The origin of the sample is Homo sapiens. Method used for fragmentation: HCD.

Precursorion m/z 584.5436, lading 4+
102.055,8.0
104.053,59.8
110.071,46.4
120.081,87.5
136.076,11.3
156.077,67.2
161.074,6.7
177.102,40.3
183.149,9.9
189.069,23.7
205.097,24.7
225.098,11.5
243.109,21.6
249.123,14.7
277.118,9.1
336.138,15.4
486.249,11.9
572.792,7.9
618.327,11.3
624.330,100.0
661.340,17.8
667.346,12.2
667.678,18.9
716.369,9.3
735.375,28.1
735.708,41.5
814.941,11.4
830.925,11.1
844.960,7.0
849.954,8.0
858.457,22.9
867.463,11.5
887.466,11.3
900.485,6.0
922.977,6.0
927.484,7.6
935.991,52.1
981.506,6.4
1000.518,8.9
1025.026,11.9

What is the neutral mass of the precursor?
2334.145 Da. Working: subtract the proton mass 1.00728 from the m/z, then multiply by 4.

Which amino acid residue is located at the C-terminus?
Histidine (H)

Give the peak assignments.
immonium E 102.055, immonium M 104.053, immonium H 110.071, immonium F 120.081, immonium Y 136.076, y1 156.077, a2 161.074, internal-GF-CO 177.102, b2 189.069, internal-GF 205.097, y2-H2O 225.098, y2 243.109, internal-FE-CO 249.123, internal-FE 277.118, b3 336.138, y9 2+ 486.249, y17 3+ 624.330, y18 3+ 667.346, y18 3+ isotope 667.678, y19 3+ 716.369, y20 3+ 735.375, y20 3+ isotope 735.708, y15 2+ 830.925, y16 2+ 887.466, y17-NH3 2+ 927.484, y17 2+ 935.991, y18 2+ 1000.518

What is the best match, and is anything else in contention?
MGFEPLAYRGLETGSREVVSH
Confidence: high, 99%
Other contenders: n/a